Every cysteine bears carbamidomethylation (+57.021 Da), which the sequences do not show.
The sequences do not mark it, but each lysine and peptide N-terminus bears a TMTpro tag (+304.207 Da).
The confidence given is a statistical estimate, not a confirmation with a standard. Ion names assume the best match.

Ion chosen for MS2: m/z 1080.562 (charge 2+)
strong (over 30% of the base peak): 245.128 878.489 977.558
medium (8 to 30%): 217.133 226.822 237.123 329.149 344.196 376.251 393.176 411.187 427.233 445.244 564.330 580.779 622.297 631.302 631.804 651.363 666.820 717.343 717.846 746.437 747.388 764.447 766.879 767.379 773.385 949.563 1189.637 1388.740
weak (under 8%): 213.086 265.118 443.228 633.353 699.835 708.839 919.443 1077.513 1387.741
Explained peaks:
| m/z | ion |
|---|---|
| 329.149 | y2 |
| 773.385 | y6 |
| 376.251 | b1 |
| 564.330 | b3 |
| 651.363 | b4 |
| 764.447 | b5 |
| 878.489 | b6 |
| 977.558 | b7 |
| 1189.637 | b9 |
| 1387.741 | b11 |
| 633.353 | b4-H2O |
| 746.437 | b5-H2O |
| 949.563 | a7 |
| 213.086 | internal PD |
| 217.133 | internal PF-CO |
| 237.123 | internal TY-CO |
| 245.128 | internal PF |
| 265.118 | internal TY |
| 344.196 | internal PFV |
| 411.187 | internal PDPT |
| 443.228 | internal PTPF |
| 445.244 | internal TPFV |
| 1388.740 | b11 13C |
Candidate: ASTSINVPDPTPFVTYF
Reliability: 99%
Lower-ranked matches: none
Modifications: only the fixed ones | Chemical formula: C95[13C]7H151N19[15N]2O30 | Backbone bonds with an ion: 9 of 16 | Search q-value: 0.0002 | Neutral mass: 2159.109 Da | Order taken from the database: S2-T3, P8-D9, P10-T11, P12-T15, Y16-F17

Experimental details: Digestion protease: trypsin. Spectra from Orbitrap Fusion Lumos.